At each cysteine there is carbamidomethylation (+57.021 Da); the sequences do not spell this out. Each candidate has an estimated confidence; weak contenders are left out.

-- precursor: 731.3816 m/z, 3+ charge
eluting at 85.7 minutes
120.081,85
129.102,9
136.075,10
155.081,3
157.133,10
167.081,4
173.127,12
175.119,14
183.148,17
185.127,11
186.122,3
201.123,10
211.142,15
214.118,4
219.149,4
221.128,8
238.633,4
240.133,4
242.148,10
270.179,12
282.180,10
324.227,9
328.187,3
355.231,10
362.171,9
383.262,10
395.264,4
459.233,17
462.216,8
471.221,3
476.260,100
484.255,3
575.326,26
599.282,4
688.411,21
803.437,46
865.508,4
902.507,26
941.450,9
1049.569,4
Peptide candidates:
#1 LAPILCDGTTTFVDLVPGFR, 99%
PTMs: only the fixed ones
Theoretical neutral mass: 2191.1347 Da
Error: -5.4 ppm
Share of listed intensity explained: 77%
Backbone bonds with an ion: 10 of 19
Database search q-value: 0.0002
Protein's organism: Mus musculus
Stretches of unproven order: L1-A2, L5-T11, P17-F19
Ions assigned: 175.119 y1 +R, 476.260 y4 +PGF, 238.633 y4^2, 575.326 y5 +V, 688.411 y6 +L, 803.437 y7 +D, 902.507 y8 +V, 1049.569 y9 +F, 185.127 b2 +LA, 282.180 b3 +P, 395.264 b4 +I, 459.233 y4-17, 157.133 a2, 155.081 internal PG, 183.148 internal PI-28, 211.142 internal PI, 324.227 internal PIL, 328.187 internal VDL, 362.171 internal FVD, 484.255 internal PILC, 599.282 internal PILCD, 120.081 F immonium

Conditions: Taxonomy: Mus musculus. Digest: trypsin. Recorded with HCD fragmentation (instrument: Q Exactive HF).